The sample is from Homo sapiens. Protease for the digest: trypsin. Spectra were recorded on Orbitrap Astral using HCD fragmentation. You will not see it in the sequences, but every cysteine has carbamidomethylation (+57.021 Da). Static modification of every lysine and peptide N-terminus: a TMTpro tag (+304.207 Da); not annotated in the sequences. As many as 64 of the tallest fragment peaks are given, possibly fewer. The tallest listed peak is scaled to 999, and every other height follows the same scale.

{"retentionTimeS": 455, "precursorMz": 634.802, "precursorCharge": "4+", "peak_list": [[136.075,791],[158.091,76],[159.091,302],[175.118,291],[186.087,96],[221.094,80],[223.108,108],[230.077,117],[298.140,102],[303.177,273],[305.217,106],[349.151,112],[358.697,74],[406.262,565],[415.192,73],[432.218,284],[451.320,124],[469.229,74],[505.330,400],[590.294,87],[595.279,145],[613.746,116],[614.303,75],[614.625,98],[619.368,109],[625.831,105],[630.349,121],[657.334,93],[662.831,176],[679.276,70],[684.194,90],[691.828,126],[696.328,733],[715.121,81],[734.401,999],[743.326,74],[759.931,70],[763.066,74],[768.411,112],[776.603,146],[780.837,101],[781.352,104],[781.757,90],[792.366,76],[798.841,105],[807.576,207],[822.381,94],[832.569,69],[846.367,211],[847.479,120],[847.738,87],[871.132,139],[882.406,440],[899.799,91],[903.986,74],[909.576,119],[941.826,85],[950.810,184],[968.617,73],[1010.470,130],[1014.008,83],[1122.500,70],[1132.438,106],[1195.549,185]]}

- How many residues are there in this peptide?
  18 residues in total.

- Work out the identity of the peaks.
  175.12 [y1 +R]; 303.18 [y2 +Q]; 432.22 [y3 +E]; 595.28 [y4 +Y]; 298.14 [y4^2+]; 696.33 [y5 +T]; 882.41 [y6 +W]; 1010.47 [y7 +Q]; 1195.55 [y9 +GQ]; 780.84 [y12^2+ +DSY]; 406.26 [b1 +T]; 505.33 [b2 +V]; 619.37 [b3 +N]; 734.40 [b4 +D]; 847.48 [b5 +L]; 158.09 [y1-NH3]; 415.19 [y3-NH3]; 186.09 [int. GQ]; 230.08 [int. ND]; 349.15 [int. YGQ]; 136.08 [immonium Y]; 159.09 [immonium W]

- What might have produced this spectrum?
  TVNDLEDSYGQQWTYEQR (confident, 99%)